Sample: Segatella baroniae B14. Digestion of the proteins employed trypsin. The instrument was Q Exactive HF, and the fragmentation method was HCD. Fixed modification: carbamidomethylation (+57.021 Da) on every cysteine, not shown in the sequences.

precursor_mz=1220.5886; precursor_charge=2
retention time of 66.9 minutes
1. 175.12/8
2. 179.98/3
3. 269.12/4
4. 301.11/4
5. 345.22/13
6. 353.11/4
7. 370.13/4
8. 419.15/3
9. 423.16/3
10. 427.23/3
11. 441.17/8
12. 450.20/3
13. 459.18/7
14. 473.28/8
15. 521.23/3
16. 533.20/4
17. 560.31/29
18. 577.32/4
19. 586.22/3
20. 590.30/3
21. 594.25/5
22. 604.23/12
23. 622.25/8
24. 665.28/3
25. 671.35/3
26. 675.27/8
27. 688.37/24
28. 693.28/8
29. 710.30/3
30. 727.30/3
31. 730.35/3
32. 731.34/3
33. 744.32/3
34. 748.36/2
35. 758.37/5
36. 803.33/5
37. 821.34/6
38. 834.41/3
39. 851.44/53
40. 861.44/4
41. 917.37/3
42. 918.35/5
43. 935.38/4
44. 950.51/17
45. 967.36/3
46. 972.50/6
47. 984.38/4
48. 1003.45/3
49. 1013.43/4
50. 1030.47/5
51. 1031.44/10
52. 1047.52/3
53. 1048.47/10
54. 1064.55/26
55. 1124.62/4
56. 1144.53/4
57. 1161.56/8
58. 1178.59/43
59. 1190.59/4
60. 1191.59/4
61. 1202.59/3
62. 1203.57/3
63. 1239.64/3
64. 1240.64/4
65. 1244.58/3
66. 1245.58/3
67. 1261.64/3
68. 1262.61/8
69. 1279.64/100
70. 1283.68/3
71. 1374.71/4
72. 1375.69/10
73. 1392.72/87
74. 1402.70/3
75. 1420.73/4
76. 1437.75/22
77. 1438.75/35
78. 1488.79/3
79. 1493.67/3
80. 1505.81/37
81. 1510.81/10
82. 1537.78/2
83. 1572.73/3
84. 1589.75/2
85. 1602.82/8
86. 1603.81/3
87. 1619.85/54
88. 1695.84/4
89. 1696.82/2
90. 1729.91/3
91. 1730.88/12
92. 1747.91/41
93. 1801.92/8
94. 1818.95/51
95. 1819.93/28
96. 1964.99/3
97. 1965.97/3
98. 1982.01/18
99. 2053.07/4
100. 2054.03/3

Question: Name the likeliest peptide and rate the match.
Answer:
1. GDGASAYAQNLLTNNVYQSQGIR, 90%

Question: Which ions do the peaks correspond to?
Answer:
m/z 175.12: y1
m/z 301.11: b4
m/z 345.22: y3
m/z 370.13: b5-H2O
m/z 427.23: AQNL internal
m/z 441.17: b6-H2O
m/z 459.18: b6
m/z 473.28: y4
m/z 560.31: y5
m/z 594.25: a7
m/z 604.23: b7-H2O
m/z 622.25: b7
m/z 665.28: a8
m/z 671.35: y6-NH3
m/z 675.27: b8-H2O
m/z 688.37: y6
m/z 693.28: b8
m/z 803.33: b9-H2O
m/z 821.34: b9
m/z 834.41: y7-NH3
m/z 851.44: y7
m/z 917.37: b10-H2O
m/z 935.38: b10
m/z 950.51: y8
m/z 1030.47: b11-H2O
m/z 1031.44: b11-NH3
m/z 1047.52: y9-NH3
m/z 1048.47: b11
m/z 1064.55: y9
m/z 1144.53: b12-NH3
m/z 1161.56: b12
m/z 1178.59: y10
m/z 1244.58: b13-H2O
m/z 1245.58: b13-NH3
m/z 1261.64: y11-H2O
m/z 1279.64: y11
m/z 1374.71: y12-H2O
m/z 1375.69: y12-NH3
m/z 1392.72: y12
m/z 1488.79: y13-NH3
m/z 1505.81: y13
m/z 1572.73: b16-NH3
m/z 1589.75: b16
m/z 1602.82: y14-NH3
m/z 1619.85: y14
m/z 1729.91: y15-H2O
m/z 1730.88: y15-NH3
m/z 1747.91: y15
m/z 1801.92: y16-NH3
m/z 1818.95: y16
m/z 1964.99: y17-NH3
m/z 1982.01: y17

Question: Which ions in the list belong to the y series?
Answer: y1, y3, y4, y5, y6, y7, y8, y9, y10, y11, y12, y13, y14, y15, y16 and y17.